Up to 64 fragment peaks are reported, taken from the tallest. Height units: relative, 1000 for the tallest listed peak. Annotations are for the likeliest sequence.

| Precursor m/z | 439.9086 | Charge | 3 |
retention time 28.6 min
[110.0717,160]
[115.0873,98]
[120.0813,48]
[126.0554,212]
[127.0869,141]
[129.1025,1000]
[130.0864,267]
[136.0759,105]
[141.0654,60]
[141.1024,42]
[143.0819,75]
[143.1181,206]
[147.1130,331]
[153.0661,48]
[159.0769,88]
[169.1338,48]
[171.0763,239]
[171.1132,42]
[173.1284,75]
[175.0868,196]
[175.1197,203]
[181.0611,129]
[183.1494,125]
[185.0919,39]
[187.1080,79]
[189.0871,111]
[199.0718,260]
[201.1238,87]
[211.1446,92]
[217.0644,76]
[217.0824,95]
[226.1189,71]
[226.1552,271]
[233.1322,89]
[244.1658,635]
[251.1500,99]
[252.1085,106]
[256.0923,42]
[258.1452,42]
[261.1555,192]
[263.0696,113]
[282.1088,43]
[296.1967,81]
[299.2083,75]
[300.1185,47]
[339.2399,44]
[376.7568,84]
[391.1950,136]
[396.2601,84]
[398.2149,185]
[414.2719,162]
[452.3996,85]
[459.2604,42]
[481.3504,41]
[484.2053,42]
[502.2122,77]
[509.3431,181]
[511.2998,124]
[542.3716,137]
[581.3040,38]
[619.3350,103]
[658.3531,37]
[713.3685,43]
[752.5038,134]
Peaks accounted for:
129.10 y1-18
130.09 y1-17
147.11 y1
199.07 b2-64
226.16 y2-18
244.17 y2
263.07 b2
299.21 int(LKG)
300.12 b3-64
339.24 y3-18
376.76 y7^2+
396.26 y4-18
414.27 y4
502.21 b5-64
509.34 int(PLKGI)
542.37 y5
752.50 y7
Best hit: M[Oxidation]DTTTPLKGIPK
Est. probability: 0.99
Alternative assignments: none
Chemical formula: C57H100N14O19S
Monoisotopic mass: 1316.7010 Da
Bonds covered: 6 of 11
Protein match: Negative elongation factor A (NELFA, Q9H3P2)
Taxon: Homo sapiens
Order not shown by the fragments: M1-D2, P6-L7, G9-I10

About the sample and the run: Organism(s): Homo sapiens. The digestion used trypsin. Precursor fragmentation: HCD.